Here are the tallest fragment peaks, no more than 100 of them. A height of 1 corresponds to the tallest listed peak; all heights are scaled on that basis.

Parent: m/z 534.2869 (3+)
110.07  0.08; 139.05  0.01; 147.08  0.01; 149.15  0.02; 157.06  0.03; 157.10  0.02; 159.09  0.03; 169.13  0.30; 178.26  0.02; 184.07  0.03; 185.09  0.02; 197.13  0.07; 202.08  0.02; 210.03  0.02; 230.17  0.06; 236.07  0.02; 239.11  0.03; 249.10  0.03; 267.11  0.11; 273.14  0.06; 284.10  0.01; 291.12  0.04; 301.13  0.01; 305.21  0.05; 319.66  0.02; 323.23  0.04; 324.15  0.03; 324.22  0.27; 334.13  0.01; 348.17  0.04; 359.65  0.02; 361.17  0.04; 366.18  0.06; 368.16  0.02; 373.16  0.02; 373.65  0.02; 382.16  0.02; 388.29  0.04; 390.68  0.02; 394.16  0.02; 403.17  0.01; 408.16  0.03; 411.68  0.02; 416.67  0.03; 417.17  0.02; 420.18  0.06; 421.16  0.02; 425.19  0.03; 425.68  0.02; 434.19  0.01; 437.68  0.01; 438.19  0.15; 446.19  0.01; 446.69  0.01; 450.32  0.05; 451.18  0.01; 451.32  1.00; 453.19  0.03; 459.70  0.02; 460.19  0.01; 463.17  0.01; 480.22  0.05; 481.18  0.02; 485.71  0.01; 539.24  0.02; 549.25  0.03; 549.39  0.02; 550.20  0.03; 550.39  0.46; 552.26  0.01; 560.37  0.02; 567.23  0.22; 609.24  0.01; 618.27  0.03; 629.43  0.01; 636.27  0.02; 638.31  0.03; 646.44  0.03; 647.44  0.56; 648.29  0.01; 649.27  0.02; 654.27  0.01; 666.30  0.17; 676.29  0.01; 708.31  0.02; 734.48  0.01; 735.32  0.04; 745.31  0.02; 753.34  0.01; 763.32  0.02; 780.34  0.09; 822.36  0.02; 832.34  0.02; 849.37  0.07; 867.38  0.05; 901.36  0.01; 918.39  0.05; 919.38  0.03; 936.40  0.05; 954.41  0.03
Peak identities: y1 +K(+304.21) = 451.32 | y2 +V = 550.39 | y3 +P = 647.44 | y3++ = 324.22 | y4 +S = 734.48 | b2 +NW = 301.13 | b3 +H = 438.19 | b4 +E = 567.23 | b5 +V = 666.30 | b6 +N = 780.34 | b6++ = 390.68 | b7 +S = 867.38 | b7++ = 434.19 | b8 +S = 954.41 | y3-H2O = 629.43 | b2-NH3 = 284.10 | b3-H2O = 420.18 | b3-NH3 = 421.16 | b4-NH3 = 550.20 | b5-H2O = 648.29 | b5-NH3 = 649.27 | b6-NH3 = 763.32 | b6-NH3++ = 382.16 | b7-H2O = 849.37 | b7-H2O++ = 425.19 | b7-NH3++ = 425.68 | b8-H2O = 936.40 | a2 = 273.14 | a4 = 539.24 | a5 = 638.31 | internal SP-CO = 157.10 | internal PV-CO = 169.13 | internal NS-H2O = 184.07 | internal SP = 185.09 | internal PV = 197.13 | internal NS = 202.08 | internal HE-CO = 239.11 | internal HE-H2O = 249.10 | internal HE = 267.11 | internal WH = 324.15 | internal HEV-H2O = 348.17 | internal HEV = 366.18 | internal WHE = 453.19 | internal HEVN = 480.22 | internal WHEV = 552.26 | Imm-H = 110.07 | Imm-W = 159.09 | cleaved tag = 305.21
Candidate peptides:
  NWHEVNSSPVK(+304.21) (99%)
Chemical formula: C65[13C]7H110N18[15N]2O21
Calculated mass: 1599.8330 Da
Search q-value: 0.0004
Protein: Myomesin 2 (Myom2, Q14BI5)
Location: 756-766
Protein's organism: Mus musculus
Precursor neutral mass: 1599.839 Da

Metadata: Source species: Mus musculus. The sample: material: heart. Peptides were produced with trypsin as the protease. Tandem mass spectra were obtained on Orbitrap Fusion Lumos by means of HCD fragmentation.